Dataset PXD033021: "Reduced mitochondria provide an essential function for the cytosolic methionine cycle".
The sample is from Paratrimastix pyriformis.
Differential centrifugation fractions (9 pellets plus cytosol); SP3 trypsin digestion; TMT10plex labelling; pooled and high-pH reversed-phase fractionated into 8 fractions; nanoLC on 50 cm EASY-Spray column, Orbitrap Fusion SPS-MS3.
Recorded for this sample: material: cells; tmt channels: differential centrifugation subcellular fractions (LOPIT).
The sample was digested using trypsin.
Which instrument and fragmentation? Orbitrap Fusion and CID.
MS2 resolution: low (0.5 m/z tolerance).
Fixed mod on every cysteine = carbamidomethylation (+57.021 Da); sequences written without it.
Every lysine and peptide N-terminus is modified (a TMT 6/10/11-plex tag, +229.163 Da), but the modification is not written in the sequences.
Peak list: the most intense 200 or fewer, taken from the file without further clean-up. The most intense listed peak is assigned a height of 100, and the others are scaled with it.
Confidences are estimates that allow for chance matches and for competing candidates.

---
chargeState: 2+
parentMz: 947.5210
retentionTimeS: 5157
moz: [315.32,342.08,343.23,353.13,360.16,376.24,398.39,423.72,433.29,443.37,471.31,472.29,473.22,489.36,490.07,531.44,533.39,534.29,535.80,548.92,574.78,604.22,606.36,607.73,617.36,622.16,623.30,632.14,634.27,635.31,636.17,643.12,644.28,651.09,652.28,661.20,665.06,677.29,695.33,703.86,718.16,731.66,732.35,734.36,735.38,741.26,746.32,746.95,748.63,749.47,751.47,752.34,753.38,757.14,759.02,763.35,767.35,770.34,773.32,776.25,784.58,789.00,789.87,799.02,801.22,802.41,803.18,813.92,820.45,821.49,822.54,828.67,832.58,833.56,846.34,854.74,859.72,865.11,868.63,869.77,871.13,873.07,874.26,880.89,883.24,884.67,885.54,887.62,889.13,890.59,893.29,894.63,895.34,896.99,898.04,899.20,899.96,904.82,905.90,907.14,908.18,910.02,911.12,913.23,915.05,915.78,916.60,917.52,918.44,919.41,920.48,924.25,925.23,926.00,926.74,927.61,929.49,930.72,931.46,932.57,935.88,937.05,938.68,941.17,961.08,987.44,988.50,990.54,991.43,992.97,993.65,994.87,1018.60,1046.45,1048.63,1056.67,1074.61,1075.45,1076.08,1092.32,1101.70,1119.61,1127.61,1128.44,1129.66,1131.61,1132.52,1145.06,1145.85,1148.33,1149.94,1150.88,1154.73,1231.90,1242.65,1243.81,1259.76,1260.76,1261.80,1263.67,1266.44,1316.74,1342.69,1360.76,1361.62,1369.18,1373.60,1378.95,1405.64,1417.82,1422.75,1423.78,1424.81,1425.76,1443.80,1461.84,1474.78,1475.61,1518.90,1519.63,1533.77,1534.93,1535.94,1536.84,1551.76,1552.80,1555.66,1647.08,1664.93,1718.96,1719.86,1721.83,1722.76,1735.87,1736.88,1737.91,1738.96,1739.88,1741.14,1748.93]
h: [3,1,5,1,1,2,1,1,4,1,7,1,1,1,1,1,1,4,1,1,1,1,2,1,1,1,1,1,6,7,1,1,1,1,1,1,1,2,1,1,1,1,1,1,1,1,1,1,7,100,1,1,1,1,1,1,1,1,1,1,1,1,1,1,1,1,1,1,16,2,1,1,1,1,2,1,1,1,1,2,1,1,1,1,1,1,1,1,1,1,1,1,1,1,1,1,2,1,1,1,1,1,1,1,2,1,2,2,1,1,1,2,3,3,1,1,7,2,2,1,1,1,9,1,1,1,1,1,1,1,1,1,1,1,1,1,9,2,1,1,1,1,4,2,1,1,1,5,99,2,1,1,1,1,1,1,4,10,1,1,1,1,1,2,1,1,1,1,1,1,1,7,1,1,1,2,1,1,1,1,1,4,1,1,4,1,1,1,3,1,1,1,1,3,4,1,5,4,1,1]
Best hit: LQYDPVEGQTTGK
Conf.: secure
Modified residues: only the fixed ones | Elemental formula: C78[13C]8H138N18[15N]2O27 | Monoisotopic mass: 1893.0249 Da | Mass error: +1.3 ppm | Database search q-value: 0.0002 | From protein: Intraflagellar transport protein (PAPYR_2273, A0ABQ8URT2) | Protein positions: 218-230
Identified fragments:
* 315.32 = a1
* 343.23 = b1
* 433.29 = y2
* 471.31 = b2
* 472.29 = b2 M+1
* 534.29 = y3
* 634.27 = b3
* 635.31 = y4
* 636.17 = y4 M+1
* 749.47 = b4
* 820.45 = y6
* 821.49 = y6 M+1
* 917.52 = a6
* 931.46 = y7-H2O
* 932.57 = y7-H2O M+1
* 938.68 = precursor-H2O++
* 1074.61 = b7
* 1075.45 = b7 M+1
* 1127.61 = y9-H2O
* 1128.44 = y9-H2O M+1
* 1145.85 = y9
* 1259.76 = b9
* 1260.76 = y10
* 1261.80 = y10 M+1
* 1423.78 = y11
* 1424.81 = y11 M+1
* 1534.93 = y12-NH3
* 1535.94 = y12-NH3 M+1
* 1551.76 = y12
* 1552.80 = y12 M+1